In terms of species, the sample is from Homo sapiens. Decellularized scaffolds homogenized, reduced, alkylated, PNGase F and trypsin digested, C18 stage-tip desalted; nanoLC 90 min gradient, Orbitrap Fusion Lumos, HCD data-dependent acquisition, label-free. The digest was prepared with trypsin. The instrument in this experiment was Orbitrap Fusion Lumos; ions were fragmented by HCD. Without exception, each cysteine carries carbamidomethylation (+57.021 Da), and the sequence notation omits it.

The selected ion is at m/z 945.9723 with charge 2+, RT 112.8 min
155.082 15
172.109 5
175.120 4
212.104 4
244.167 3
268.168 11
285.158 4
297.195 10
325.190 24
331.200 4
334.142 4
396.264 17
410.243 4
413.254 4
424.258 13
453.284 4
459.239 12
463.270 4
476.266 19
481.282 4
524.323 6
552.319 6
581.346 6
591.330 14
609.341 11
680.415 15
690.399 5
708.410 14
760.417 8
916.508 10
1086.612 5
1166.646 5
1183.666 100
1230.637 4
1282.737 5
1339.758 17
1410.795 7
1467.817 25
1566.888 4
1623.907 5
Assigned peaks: no ion series assigned
Rank 1: no reliable match